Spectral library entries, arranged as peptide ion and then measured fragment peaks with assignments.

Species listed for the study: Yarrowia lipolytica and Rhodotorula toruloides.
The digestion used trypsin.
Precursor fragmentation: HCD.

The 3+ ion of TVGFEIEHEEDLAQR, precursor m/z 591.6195
110.071 3 H immonium
120.080 5 F immonium
129.102 5
130.086 3
136.075 2
147.113 5
159.113 3
173.111 2
173.128 52 a2
175.119 3 y1
177.102 4
178.313 2
187.108 2
201.124 13 b2
205.098 4 internal GF
237.124 4
260.197 4
334.141 6 internal GFE
374.217 2 y3
487.301 4 y4
498.307 2
499.244 5 y8 2+
563.765 3 y9 2+
602.329 2 y5
620.310 6 y10 2+
675.824 3 y11-H2O 2+
684.834 7 y11 2+
694.435 2
731.383 4 y6
758.374 7 b7-H2O
777.876 3 y13-H2O 2+
786.878 100 y13 2+
823.476 8
836.412 4 y14 2+
860.422 6 y7
922.548 8
997.482 9 y8
1035.635 4
1086.452 3
1126.532 7 y9
Probability: 0.99

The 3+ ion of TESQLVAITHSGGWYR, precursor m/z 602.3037
110.071 18 H immonium
120.080 34
136.075 45 Y immonium
157.133 29
175.119 19 y1
178.319 27
185.128 44
201.123 41
203.102 49 a2
216.098 21
229.118 46
231.098 32 b2
286.142 31
371.232 17
509.747 23
529.343 17
574.286 34 y10 2+
619.245 17
621.250 26
623.823 37 y11 2+
651.314 21
674.359 19
680.363 28 y12 2+
725.337 19 y6
751.370 26
787.910 98 y14 2+
793.392 17
805.387 78
833.364 24
834.367 51
862.393 19 y7
904.405 36
905.406 61
963.442 31 y8
975.493 100
1017.501 24
1018.484 52
1089.521 19
1104.538 18
1147.559 27 y10
Probability: 0.99

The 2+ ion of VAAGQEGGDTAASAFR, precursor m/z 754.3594
129.065 6 internal AG
143.117 9 a2
169.060 3
171.112 18 b2
175.117 6 y1
178.318 9
186.086 11 internal GQ
220.501 3
242.149 7 b3
257.123 8 internal AGQ
258.108 5 internal QE
316.197 5
319.202 3
322.189 4 y2
328.160 6 internal AAGQ
382.210 4
386.165 6 internal AGQE
393.225 5 y3
427.230 6 b5
480.258 14 y4
494.905 3
551.294 15 y5
596.272 4 b7-NH3
622.330 13 y6
625.276 6 y13-NH3 2+
633.793 5 y13 2+
660.787 4 y14-NH3 2+
669.306 4 y14 2+
723.379 28 y7
745.359 4 precursor-H2O 2+
838.403 11 y8
895.427 24 y9
952.449 100 y10
952.670 3
1063.483 12 y11-H2O
1081.492 71 y11
1192.536 5 y12-NH3
1209.550 10 y12
1266.571 30 y13
1337.611 15 y14
Probability: 0.99

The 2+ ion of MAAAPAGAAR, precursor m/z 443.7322
113.623 1
115.085 4 internal AA-CO
116.352 2
122.502 1
125.033 2
130.067 5
136.955 1
141.102 2
143.081 3 internal AA
146.608 2
159.284 2
175.089 27 a2
175.117 5 y1
178.312 4
178.328 3
202.055 2
203.084 32 b2
214.117 3 internal AAA
229.098 2
250.134 2
256.109 3 b3-H2O
271.654 25 y6 2+
274.121 49 b3
297.159 2
300.136 3
317.163 4 a4
345.159 5 b4
368.193 3 internal PAGAA
374.214 5 y4
394.718 3
525.279 4 y6-NH3
542.304 100 y6
613.341 20 y7
684.378 48 y8
755.417 22 y9
788.425 6
Probability: 0.99

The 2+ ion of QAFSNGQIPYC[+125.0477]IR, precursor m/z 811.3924
113.514 9
120.080 21 F immonium
136.527 9
145.867 11
157.097 11
178.316 44
185.163 12
200.100 13 b2
229.309 11
636.344 34
776.373 100 y5
802.385 48 precursor-H2O 2+
889.457 35 y6
1074.542 24 y8
1188.599 20 y9
1275.605 39 y10
1422.658 33 y11
Probability: 0.99

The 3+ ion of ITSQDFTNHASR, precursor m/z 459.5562
110.071 13 H immonium
120.080 13 F immonium
129.102 31
142.122 26
147.113 13
158.092 35 y1-NH3
175.118 53 y1
187.143 46 a2
215.113 28
215.139 21 b2
216.097 25 internal SQ
262.151 16 y2
286.151 63
331.125 18 internal SQD
333.188 26 y3
416.707 24 y7 2+
441.212 21
442.240 39
450.218 72
450.742 19
470.248 27 y4
474.219 13 y8 2+
476.183 13
529.245 19 y9-H2O 2+
529.736 44 y9-NH3 2+
538.249 27 y9 2+
555.247 17
564.246 13
572.761 15 y10-H2O 2+
580.244 13
581.765 68 y10 2+
584.290 39 y5
608.237 26
614.273 13
623.278 15 y11-H2O 2+
632.288 51 y11 2+
685.338 62 y6
832.402 59 y7
947.430 100 y8
1058.466 16 y9-NH3
Probability: 0.99